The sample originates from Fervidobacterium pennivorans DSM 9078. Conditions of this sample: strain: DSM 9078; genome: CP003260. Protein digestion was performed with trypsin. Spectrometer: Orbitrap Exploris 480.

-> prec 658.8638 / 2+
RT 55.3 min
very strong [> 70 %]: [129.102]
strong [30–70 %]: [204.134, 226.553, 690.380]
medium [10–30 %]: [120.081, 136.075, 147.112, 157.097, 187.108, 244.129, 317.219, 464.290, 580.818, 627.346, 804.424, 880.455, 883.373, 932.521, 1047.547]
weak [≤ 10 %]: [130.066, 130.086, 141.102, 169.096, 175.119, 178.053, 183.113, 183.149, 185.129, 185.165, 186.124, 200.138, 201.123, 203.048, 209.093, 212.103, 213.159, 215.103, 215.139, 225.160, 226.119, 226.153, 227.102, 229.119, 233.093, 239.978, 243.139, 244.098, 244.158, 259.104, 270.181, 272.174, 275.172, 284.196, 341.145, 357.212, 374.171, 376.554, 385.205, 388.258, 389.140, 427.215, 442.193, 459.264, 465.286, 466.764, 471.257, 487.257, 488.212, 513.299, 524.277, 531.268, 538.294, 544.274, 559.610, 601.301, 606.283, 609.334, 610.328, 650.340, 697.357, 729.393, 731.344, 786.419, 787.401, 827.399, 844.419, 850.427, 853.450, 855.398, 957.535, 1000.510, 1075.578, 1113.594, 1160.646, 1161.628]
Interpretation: GVIDKNPEFIGK, probability 0.99
Modifications: none; Theoretical neutral mass: 1315.7136 Da; Precursor mass error: -0.4 ppm; Explained intensity: 66%; Backbone bonds with an ion: 9 of 11; Protein: Uncharacterized protein (Ferpe_1990, H9UEU5); Location: 29-40; Organism: Fervidobacterium pennivorans; Stretches of unproven order: G1-V2, P7-E8
Ion assignments: 147.112 y1+, 204.134 y2+, 317.219 y3+, 464.290 y4+, 690.380 y6+, 804.424 y7+, 932.521 y8+, 466.764 y8++, 1047.547 y9+, 524.277 y9++, 580.818 y10++, 157.097 b2+, 270.181 b3+, 385.205 b4+, 513.299 b5+, 627.346 b6+, 1000.510 b9+, 1113.594 b10+, 130.086 y1-NH3+, 186.124 y2-H2O+, 187.108 y2-NH3+, 786.419 y7-H2O+, 787.401 y7-NH3+, 609.334 b6-H2O+, 129.102 a2+, 357.212 a4+, 185.165 internal VI-CO, 201.123 internal ID-CO, 209.093 internal PE-H2O, 212.103 internal NP, 213.159 internal VI, 227.102 internal PE, 229.119 internal ID, 244.129 internal DK, 341.145 internal NPE, 374.171 internal PEF, 471.257 internal IDKN, 487.257 internal PEFI, 488.212 internal NPEF, 544.274 internal PEFIG, 120.081 F immonium